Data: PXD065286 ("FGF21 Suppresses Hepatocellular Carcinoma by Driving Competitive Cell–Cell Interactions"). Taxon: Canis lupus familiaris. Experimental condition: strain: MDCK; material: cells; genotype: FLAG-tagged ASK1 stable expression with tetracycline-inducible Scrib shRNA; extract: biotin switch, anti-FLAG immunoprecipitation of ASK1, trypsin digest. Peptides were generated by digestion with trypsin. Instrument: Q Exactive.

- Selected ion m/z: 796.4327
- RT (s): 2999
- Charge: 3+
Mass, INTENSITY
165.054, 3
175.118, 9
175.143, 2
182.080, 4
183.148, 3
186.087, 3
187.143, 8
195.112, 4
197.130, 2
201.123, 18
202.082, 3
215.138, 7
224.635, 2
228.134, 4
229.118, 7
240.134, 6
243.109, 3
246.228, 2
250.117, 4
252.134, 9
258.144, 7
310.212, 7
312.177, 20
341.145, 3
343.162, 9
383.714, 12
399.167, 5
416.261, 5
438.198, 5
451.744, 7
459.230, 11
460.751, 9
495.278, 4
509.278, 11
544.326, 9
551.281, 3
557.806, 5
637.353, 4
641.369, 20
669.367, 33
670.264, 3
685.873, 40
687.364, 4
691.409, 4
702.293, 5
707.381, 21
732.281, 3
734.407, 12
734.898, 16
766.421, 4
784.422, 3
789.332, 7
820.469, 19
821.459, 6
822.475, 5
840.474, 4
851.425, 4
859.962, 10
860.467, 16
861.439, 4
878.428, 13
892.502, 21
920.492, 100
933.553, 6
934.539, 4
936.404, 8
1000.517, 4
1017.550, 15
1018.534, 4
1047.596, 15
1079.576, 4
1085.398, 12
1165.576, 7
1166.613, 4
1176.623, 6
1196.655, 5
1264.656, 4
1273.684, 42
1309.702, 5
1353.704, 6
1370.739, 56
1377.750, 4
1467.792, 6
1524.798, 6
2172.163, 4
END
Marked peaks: 175.118 [y1 +R], 416.261 [y3 +QL], 544.326 [y4 +Q], 707.381 [y5 +Y], 820.469 [y6 +I], 933.553 [y7 +I], 1047.596 [y8 +N], 1176.623 [y9 +E], 1273.684 [y10 +P], 637.353 [y10(2+)], 1370.739 [y11 +P], 685.873 [y11(2+)], 1467.792 [y12 +P], 734.407 [y12(2+)], 1524.798 [y13 +G], 859.962 [y15(2+) +PP], 202.082 [b2 +NS], 459.230 [b4 +TR], 669.367 [b6 +PL], 766.421 [b7 +P], 383.714 [b7(2+)], 920.492 [b9 +PG], 460.751 [b9(2+)], 1017.550 [b10 +P], 509.278 [b10(2+)], 557.806 [b11(2+) +P], 784.422 [b15(2+)], 1353.704 [y11-NH3], 451.744 [b9-H2O(2+)], 1000.517 [b10-NH3], 641.369 [a6], 892.502 [a9], 195.112 [int. PP], 228.134 [int. NI], 252.134 [int. PPG], 341.145 [int. PEN], 438.198 [int. PPEN], 551.281 [int. PPENI], 860.467 [y15(2+) 13C]
Possible identities:
* NSTRPLPPGPPPENIIYQQLR | high
Modified residues: none; Chemical formula: C107H171N31O31; Calculated monoisotopic mass: 2386.2757 Da; Error: +0.2 ppm; Share of listed intensity explained: 68%; Backbone bonds with an ion: 16 of 20; Observed mass: 2386.276 Da; Order taken from the database: N1-S2, T3-R4, P5-L6, Q19-L20